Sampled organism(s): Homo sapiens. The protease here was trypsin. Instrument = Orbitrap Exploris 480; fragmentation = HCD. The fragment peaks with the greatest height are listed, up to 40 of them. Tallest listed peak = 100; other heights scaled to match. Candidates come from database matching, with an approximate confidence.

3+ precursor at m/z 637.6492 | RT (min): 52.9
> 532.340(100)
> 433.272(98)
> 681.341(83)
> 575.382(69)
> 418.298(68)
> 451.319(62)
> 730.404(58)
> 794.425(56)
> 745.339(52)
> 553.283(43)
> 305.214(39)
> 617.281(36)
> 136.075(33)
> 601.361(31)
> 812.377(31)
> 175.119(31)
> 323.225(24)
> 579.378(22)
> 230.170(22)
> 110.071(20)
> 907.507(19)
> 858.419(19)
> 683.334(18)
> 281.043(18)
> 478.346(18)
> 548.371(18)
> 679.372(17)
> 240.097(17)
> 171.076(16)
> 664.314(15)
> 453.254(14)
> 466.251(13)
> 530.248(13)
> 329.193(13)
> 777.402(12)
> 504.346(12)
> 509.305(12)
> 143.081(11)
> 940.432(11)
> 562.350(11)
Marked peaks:
- 175.119: y1 +R
- 530.248: y4 +HM(ox)A
- 617.281: y5 +S
- 745.339: y6 +Q
- 858.419: y7 +I
- 433.272: b1 +(tmtpro)-Q
- 532.340: b2 +V
- 683.334: b3 +C(triox)
- 812.377: b4 +E
- 940.432: b5 +Q
- 329.193: y3-CH4SO
- 466.251: y4-CH4SO
- 553.283: y5-CH4SO
- 681.341: y6-CH4SO
- 794.425: y7-CH4SO
- 907.507: y8-CH4SO
- 504.346: a2
- 110.071: immonium H
- 305.214: tag ion
Candidate sequences:
1. (tmtpro)-QVC(triox)EQLIQSHM(ox)AR (confidence 90%)
Modifications: a TMTpro tag on the N-terminus, trioxidation on C3 and oxidation on M11 | Intensity explained: 55% | Cleavages seen: 10 of 12 | Protein's organism: Homo sapiens | Observed mass: 1909.926 Da